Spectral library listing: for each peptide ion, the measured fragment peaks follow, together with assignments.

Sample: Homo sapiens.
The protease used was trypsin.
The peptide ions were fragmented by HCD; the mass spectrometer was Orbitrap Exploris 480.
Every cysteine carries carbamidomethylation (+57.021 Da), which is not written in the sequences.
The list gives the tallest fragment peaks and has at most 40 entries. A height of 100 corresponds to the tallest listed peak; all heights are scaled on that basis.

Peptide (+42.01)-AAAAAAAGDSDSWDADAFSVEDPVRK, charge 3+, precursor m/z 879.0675
120.0808	21	Imm-F
129.1027	17	y1-H2O
141.1026	12	?
169.0972	40	?
185.0924	46	b2
203.1391	15	?
214.1188	14	internal-AAA
228.1343	15	a3
228.4959	37	?
228.5287	51	?
256.1292	81	b3
282.1827	21	?
297.1192	27	?
327.1663	100	b4
371.2305	43	?
398.2041	60	b5
469.2407	25	b6
499.3360	44	y4
542.2172	12	?
614.3646	14	y5
743.4057	15	y6
745.4453	15	?
929.5042	24	y8
980.4691	18	?
986.4276	12	?
997.5202	13	?
998.0162	17	?
1048.4606	24	y19++
1076.5726	17	y9
1081.5272	13	?
1083.9896	11	y20++
1084.4878	16	y20++ iso1
1119.5094	11	y21++
1147.6066	20	y10
1242.5204	13	?
1262.6244	20	?
1333.6702	18	y12
1334.6947	12	?
1389.5817	11	?
1448.7063	23	y13
Confidence: 99%